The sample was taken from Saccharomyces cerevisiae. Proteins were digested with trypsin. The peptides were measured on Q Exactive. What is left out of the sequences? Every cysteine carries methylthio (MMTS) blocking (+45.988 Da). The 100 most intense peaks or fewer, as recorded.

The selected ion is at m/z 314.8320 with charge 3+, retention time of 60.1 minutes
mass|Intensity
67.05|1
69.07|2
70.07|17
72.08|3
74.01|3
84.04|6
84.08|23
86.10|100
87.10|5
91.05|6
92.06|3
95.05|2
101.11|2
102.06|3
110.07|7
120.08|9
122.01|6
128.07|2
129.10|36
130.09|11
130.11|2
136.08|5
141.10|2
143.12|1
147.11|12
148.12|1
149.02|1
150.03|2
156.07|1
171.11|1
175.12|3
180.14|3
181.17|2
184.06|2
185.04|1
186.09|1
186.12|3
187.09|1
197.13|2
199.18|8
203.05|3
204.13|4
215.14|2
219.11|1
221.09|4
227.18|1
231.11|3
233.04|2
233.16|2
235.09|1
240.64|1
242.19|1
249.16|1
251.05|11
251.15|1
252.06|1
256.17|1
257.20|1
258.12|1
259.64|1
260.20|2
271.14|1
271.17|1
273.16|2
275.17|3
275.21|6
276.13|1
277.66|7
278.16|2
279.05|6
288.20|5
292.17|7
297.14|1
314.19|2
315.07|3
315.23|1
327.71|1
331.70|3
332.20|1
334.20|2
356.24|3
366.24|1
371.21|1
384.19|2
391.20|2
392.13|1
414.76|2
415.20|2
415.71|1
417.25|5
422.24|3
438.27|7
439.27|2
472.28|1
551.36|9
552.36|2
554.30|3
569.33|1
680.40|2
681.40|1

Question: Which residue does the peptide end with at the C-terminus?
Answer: It is lysine (K).

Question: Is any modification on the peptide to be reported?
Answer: No, none to report.

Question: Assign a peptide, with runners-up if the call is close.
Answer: LCEIYKK
Posterior probability: 99%

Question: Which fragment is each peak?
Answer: 147.11 y1, 275.21 y2, 438.27 y3, 551.36 y4, 680.40 y5, 415.20 y6++, 392.13 b3, 129.10 y1-H2O, 130.09 y1-NH3, 257.20 y2-H2O, 331.70 y5-H2O++, 235.09 a2, 84.04 immonium E-H2O, 84.08 immonium K-NH3, 86.10 immonium L/I, 101.11 immonium K, 102.06 immonium E, 136.08 immonium Y, 87.10 immonium L/I 13C, 130.11 y1-H2O 13C, 148.12 y1 13C, 332.20 y5-H2O++ 13C, 439.27 y3 13C, 552.36 y4 13C, 681.40 y5 13C